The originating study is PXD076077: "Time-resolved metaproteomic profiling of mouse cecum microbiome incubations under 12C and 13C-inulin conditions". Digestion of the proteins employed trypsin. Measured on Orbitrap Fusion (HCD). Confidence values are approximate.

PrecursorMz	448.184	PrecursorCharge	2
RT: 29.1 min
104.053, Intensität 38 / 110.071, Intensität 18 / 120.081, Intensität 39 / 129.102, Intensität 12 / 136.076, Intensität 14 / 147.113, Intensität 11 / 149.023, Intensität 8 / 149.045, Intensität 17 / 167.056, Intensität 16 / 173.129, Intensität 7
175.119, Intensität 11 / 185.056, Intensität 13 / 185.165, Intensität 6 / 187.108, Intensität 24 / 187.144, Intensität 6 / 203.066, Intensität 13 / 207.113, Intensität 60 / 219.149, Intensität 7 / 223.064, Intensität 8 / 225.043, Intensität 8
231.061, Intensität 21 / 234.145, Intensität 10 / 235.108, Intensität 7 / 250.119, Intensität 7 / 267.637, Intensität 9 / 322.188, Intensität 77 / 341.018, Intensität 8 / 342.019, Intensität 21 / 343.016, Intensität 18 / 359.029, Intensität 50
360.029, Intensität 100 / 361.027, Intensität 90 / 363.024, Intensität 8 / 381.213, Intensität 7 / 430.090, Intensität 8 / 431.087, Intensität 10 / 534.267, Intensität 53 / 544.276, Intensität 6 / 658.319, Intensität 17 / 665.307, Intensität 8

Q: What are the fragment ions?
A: {"175.119": "y1", "322.188": "y2", "534.267": "y4", "267.637": "y4(2+)", "665.307": "y5", "231.061": "b2", "203.066": "a2", "104.053": "immonium M", "120.081": "immonium F"}

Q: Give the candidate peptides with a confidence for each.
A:
1. DDMPDFR (0.90)

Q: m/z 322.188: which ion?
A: m/z 322.188, ion y2, the last 2 residues (FR), charge 1+.

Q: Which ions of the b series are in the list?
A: b2.

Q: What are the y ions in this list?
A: y1, y2, y4 and y5.